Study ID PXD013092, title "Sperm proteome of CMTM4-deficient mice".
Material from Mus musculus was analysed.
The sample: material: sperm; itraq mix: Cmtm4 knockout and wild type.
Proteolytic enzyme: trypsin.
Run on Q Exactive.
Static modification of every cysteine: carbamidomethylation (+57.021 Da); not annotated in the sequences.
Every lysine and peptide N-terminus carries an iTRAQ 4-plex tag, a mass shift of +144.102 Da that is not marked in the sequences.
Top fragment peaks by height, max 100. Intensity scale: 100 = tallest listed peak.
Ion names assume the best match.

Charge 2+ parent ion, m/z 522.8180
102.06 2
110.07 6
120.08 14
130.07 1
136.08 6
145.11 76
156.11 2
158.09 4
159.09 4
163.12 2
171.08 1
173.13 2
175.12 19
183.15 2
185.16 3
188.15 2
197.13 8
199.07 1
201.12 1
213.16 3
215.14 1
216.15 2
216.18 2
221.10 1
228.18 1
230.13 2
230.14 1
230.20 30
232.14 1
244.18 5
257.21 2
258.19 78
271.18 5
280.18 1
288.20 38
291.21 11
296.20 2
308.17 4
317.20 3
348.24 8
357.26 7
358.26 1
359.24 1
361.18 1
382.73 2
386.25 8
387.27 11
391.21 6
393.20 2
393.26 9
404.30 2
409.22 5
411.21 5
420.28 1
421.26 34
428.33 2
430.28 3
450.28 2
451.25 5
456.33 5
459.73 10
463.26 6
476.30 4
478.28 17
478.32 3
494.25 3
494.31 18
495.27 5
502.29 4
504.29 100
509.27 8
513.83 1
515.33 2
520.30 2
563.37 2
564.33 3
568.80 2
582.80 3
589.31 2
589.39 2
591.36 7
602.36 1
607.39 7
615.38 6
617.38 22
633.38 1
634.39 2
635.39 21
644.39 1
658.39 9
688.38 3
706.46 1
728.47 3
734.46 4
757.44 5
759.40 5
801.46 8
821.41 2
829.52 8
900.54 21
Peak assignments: 175.12 y1, 288.20 y2, 589.31 y4, 688.38 y5, 801.46 y6, 244.18 b1, 357.26 b2, 456.33 b3, 757.44 b5, 158.09 y1-NH3, 271.18 y2-NH3, 216.18 a1, 428.33 a3, 159.09 imm. W, 145.11 intact tag
Possible sequences: {"VLVWDLR": "90%"}
PTMs: only the fixed ones | Elemental formula: C47[13C]3H81N12[15N]O11 | Error: -3.4 ppm | Share of listed intensity explained: 23% | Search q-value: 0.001 | Source protein: Mitotic checkpoint protein BUB3 (Bub3, Q9WVA3) | Precursor neutral mass: 1043.621 Da | Residues whose order the peaks leave open: W4-D5